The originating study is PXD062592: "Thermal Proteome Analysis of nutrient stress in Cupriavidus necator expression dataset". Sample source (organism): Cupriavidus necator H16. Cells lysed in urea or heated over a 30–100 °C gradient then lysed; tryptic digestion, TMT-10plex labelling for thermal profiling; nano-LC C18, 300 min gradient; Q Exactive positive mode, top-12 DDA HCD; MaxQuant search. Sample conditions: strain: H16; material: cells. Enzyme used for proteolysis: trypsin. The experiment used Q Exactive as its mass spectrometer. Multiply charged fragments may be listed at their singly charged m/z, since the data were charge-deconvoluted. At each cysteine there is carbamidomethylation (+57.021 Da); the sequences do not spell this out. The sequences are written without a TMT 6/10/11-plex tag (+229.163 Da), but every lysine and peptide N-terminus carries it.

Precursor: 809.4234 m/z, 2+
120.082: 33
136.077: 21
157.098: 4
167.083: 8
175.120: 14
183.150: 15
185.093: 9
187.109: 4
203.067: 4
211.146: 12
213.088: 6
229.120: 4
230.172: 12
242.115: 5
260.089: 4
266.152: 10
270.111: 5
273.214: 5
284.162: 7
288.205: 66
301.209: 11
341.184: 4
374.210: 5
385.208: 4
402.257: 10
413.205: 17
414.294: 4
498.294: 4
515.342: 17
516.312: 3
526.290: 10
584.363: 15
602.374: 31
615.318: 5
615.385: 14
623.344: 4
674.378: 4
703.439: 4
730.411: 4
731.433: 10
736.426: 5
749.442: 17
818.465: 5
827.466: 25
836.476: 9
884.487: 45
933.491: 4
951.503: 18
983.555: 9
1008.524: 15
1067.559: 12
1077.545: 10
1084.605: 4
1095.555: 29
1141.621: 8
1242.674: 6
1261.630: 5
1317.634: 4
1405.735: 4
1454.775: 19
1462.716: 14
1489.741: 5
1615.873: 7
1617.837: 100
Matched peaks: 1317.634: y10 | 301.209: b1 +A | 414.294: b2 +L | 674.378: b4 +ME | 273.214: a1 | 1617.837: parent | 136.077: Imm-Y | 230.172: intact tag
Plausible peptides:
* ALMEYLLCGRY: 0.90
Backbone bonds with an ion: 3 of 10
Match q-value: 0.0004
Protein match: Ornithine carbamoyltransferase (argF, Q0K783)
Protein positions: 297-307
Order taken from the database: M3-E4, Y5-Y11